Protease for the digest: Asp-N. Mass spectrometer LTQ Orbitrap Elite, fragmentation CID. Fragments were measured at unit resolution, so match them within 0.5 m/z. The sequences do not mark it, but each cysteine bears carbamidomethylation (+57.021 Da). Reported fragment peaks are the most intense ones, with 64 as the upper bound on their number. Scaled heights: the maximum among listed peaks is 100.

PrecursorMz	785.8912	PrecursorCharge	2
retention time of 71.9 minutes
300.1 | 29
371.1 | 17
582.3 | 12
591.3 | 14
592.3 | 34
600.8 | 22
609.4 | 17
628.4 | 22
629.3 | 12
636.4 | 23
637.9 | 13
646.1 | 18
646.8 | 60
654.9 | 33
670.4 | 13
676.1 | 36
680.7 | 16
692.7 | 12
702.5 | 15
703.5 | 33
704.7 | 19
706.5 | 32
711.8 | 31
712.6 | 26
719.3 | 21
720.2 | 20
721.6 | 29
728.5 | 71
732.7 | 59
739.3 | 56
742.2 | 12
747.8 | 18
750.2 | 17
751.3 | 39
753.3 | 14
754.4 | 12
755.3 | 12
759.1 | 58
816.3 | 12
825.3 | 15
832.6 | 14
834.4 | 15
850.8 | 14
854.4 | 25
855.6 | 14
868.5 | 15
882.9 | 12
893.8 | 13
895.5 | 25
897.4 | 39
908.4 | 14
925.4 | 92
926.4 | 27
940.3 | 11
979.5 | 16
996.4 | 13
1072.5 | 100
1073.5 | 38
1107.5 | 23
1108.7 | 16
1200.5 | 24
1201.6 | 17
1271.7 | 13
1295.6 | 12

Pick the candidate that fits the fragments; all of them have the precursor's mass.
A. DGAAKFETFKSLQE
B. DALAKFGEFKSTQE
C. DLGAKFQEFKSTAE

Answer: B

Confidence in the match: very strong, 99%
Assigned peaks:
  300.1 b(3)
  371.1 b(4)
  592.3 y(5)
  600.8 y(10)++
  628.4 b(6)-H2O
  636.4 y(11)++
  728.5 y(13)++
  739.3 y(6)
  868.5 y(7)
  908.4 y(8)-NH3
  925.4 y(8)
  926.4 y(8) isotope
  979.5 b(9)
  1072.5 y(9)
  1073.5 y(9) isotope
  1107.5 b(10)
  1108.7 b(10) isotope
  1200.5 y(10)
  1201.6 y(10) isotope
  1271.7 y(11)
  1295.6 b(12)